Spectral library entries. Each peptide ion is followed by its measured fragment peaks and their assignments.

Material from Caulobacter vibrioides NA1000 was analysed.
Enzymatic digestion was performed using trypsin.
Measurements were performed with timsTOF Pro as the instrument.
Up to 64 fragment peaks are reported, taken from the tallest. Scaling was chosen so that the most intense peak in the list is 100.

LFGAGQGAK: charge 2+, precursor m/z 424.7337
198.028 3
225.095 2
233.163 4 a2
234.163 3
263.153 3
275.167 8 y3
297.115 8
308.133 3
314.146 9 internal GAGQ
322.185 9
324.212 2
326.139 2
336.126 3
345.154 3
345.183 3
350.176 2
356.719 2
359.647 4
365.651 3
371.164 3
374.145 4
380.157 3
385.131 3
385.218 2 y4-18
386.214 3
403.224 3 y4
409.134 2
415.203 2
416.702 2
420.200 3
431.220 2
439.221 3
442.212 5
443.205 5
460.251 23 y5
461.213 2
474.216 3
486.257 2
504.129 3
507.230 2
531.283 18 y6
533.302 3
539.217 3
553.262 3
570.299 7
572.307 3
587.330 3
588.291 8
588.307 100 y7
588.781 3
606.370 2
616.272 3
619.281 10
619.326 3
622.289 2
627.292 3
636.312 7
690.329 3
717.372 3
719.318 3
720.328 5
735.374 68 y8
737.359 11
764.353 2
Estimated confidence: confident, 99%

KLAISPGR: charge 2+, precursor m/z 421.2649
207.146 1
225.190 2
269.157 2
272.158 2 internal AIS
291.008 2
304.803 1
311.184 1 y3-18
312.162 6 y3-17
313.170 3
320.793 1
329.191 7 y3
338.793 3
355.270 1
356.187 1
362.204 3
380.197 1
382.173 2
382.239 2
397.277 2
398.332 2
399.200 8 y4-17
399.322 1
400.265 3
404.811 1
416.224 18 y4
425.263 2
427.309 1
513.286 1
529.307 19 y5
582.325 1
600.344 100 y6
601.370 1
601.385 1
611.336 1
614.396 3
684.419 2
695.418 1 y7-18
706.406 1
713.429 43 y7
714.367 2
714.451 3
723.412 7
730.420 1
745.437 2
Estimated confidence: confident, 99%

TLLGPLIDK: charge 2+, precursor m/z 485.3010
262.138 4 y2
269.167 8
281.168 2
311.173 3
311.925 3
324.226 3 internal PLI
337.187 3
337.201 3
340.802 6
353.250 15
357.207 2 y3-18
375.221 8 y3
376.227 9
381.248 9 internal LLGP
381.260 2
416.256 4
439.255 4 internal PLID
439.284 3
450.318 3
463.205 3
466.339 7
468.276 8
494.318 3
494.335 3
495.340 3
496.283 5
499.298 2
502.367 2
515.340 3
532.268 2
554.376 3
560.316 2
561.295 3
578.373 2
579.352 4
585.355 13 y5
586.363 14
592.414 3
607.412 3
610.359 6
626.384 2
630.345 2
638.302 2
642.377 55 y6
642.433 3
644.401 2
646.376 3
661.362 2
710.338 2
711.376 6
714.425 2
722.388 2
723.403 3
755.462 100 y7
755.494 5
756.519 3
766.451 2
798.474 3
835.491 2
837.465 3
841.429 2
852.470 2
855.418 2
868.548 6 y8
Estimated confidence: confident, 99%

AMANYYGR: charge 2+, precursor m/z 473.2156
295.133 3
299.135 4
303.169 4
321.145 4
323.143 7
345.180 7
349.148 5 internal ANY
354.659 4
367.215 4
378.171 6 y3-17
388.155 3
391.839 3
395.203 18 y3
396.157 3
402.178 4
439.244 6
447.229 8
449.710 5
451.263 5
464.265 3
464.770 4
480.242 3
496.186 4
509.269 4
514.352 4
515.349 6
519.309 3
523.236 4
524.229 3
532.264 3
555.238 3
558.266 33 y4
568.246 3
573.323 8
579.287 4
614.394 3
615.403 8
641.362 3
655.290 13 y5-17
658.336 3
668.262 4
672.307 42 y5
673.327 5
674.313 13
682.348 3
683.307 3
684.278 7
697.278 4 b6-17
704.316 4
707.328 4
718.286 5
726.318 6 y6-17
727.309 7
727.329 7
743.344 100 y6
745.371 7
746.442 4
754.315 10
801.444 3
843.495 11
885.367 3
886.362 3
934.577 3
945.505 21
Estimated confidence: confident, 99%

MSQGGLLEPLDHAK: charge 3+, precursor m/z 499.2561
216.096 5 internal SQ
238.153 3
265.805 3
311.171 4
324.126 4 internal DHA
332.178 3 y6-17^2
339.165 10
339.177 5
355.206 9 y3
380.710 3
381.174 3
394.171 3
405.669 3
408.191 6
415.229 4
418.741 3
426.204 3
426.230 3
435.231 10
437.196 4
437.219 4
443.229 7
444.799 3
445.797 8
453.200 3
456.275 3
457.209 3
461.184 6 b5
470.232 10 y4
482.246 3
493.301 3
507.109 3
530.290 3
534.264 11 internal PLDHA
536.251 6
538.248 4
539.226 5
539.320 2
546.257 5
551.260 3
556.309 3
557.242 3 b6-17
571.250 3
571.307 3
574.266 21 b6
583.320 16 y5
594.258 3
619.531 3
643.324 3
645.293 5
670.328 8 b7-17
680.344 4
680.372 100 y6
683.367 6
687.343 3 b7
705.359 3
720.827 3
736.396 11
791.403 22 y7-18
809.380 3
809.412 11 y7
905.503 3
1149.619 3 y11
1279.659 5
Estimated confidence: confident, 99%